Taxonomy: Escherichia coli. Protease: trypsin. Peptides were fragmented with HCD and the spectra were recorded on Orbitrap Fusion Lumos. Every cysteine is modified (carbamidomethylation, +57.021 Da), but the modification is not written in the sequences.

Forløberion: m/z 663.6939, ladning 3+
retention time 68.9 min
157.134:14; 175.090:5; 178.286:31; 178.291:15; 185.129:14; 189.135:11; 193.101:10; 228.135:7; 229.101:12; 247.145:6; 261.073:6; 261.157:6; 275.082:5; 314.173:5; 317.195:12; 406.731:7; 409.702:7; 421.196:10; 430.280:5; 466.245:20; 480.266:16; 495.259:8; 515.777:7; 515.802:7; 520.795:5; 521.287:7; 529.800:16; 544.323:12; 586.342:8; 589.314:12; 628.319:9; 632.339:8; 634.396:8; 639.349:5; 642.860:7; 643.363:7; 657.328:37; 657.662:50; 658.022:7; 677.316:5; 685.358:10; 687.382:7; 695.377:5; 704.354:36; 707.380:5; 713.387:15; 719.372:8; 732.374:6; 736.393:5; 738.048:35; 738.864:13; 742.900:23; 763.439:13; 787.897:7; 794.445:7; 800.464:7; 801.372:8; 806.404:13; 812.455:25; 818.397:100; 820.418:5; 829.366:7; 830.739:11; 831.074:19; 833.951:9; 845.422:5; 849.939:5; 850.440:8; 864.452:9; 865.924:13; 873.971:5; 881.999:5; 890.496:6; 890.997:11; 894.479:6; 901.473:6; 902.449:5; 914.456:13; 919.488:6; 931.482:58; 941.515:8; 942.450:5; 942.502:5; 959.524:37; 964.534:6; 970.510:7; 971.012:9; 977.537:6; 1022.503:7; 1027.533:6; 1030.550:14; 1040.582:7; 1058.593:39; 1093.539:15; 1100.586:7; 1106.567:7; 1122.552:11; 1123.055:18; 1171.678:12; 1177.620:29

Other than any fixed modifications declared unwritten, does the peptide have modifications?
Yes. Present: methylation on R16.

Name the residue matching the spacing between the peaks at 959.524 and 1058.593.
That is a gap of 99.069, so it matches valine (V) (residue mass 99.068).

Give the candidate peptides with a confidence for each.
EKLDNLVFVINCNLQR[Methyl] 90%

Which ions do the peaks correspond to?
189.135 y1 | 228.135 int. NL | 247.145 int. VF | 275.082 int. NC | 317.195 y2 | 406.731 b7++ | 409.702 y6++ | 430.280 y3 | 466.245 y7++ | 480.266 b8++ | 515.777 y8++ | 520.795 b9-H2O++ | 521.287 b9-NH3++ | 529.800 b9++ | 544.323 y4 | 586.342 b10++ | 589.314 y9++ | 643.363 b11++ | 658.022 parent-NH3+++ | 704.354 y5 | 713.387 b6 | 794.445 b7-H2O | 801.372 y6-NH3 | 812.455 b7 | 818.397 y6 | 914.456 y7-NH3 | 931.482 y7 | 941.515 b8-H2O | 942.502 b8-NH3 | 959.524 b8 | 1030.550 y8 | 1040.582 b9-H2O | 1058.593 b9 | 1171.678 b10 | 1177.620 y9

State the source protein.
Pyruvate dehydrogenase E1 component (aceE, P0AFG9), residues 249 to 264.

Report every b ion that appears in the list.
b6, b7, b8, b9, b10 and b11.